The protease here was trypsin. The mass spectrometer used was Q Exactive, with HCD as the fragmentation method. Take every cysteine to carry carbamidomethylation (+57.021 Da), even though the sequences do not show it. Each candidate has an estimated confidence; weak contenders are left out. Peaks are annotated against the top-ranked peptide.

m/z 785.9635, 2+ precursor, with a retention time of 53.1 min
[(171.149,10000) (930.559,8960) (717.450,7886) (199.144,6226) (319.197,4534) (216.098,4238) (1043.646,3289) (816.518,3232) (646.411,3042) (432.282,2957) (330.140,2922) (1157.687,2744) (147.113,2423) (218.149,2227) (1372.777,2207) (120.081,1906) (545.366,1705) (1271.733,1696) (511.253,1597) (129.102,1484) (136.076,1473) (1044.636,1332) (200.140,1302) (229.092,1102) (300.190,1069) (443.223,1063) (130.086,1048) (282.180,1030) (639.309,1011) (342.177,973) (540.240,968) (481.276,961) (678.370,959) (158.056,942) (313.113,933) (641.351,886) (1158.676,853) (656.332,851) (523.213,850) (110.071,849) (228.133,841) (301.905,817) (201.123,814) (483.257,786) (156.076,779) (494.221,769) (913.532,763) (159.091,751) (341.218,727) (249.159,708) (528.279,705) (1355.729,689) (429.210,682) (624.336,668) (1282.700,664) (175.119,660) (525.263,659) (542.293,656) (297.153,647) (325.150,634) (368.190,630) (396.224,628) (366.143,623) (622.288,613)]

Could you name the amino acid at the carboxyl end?
K, that is, lysine.

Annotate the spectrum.
| m/z | ion |
|---|---|
| 129.102 | y1-H2O |
| 130.086 | y1-NH3 |
| 147.113 | y1 |
| 171.149 | a2 |
| 199.144 | b2 |
| 200.140 | y2-H2O |
| 201.123 | y2-NH3 |
| 216.098 | internal TN |
| 218.149 | y2 |
| 228.133 | internal NL |
| 229.092 | internal NN |
| 282.180 | b3-H2O |
| 300.190 | b3 |
| 319.197 | y3 |
| 330.140 | internal TNN |
| 342.177 | internal NNL |
| 396.224 | b4-H2O |
| 429.210 | internal VTNN |
| 432.282 | y4 |
| 443.223 | internal TNNL |
| 511.253 | b5-NH3 |
| 528.279 | b5 |
| 545.366 | y5 |
| 624.336 | b6-NH3 |
| 646.411 | y6 |
| 717.450 | y7 |
| 816.518 | y8 |
| 913.532 | y9-NH3 |
| 930.559 | y9 |
| 1043.646 | y10 |
| 1157.687 | y11 |
| 1271.733 | y12 |
| 1372.777 | y13 |

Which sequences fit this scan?
1. VVTNNLNVATLLTAK (99%)

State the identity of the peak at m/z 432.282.
m/z 432.282 corresponds to y4, i.e. the last 4 residues (LTAK), charge 1+.

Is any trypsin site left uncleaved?
Count: 0.

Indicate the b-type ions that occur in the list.
b2, b3 and b5.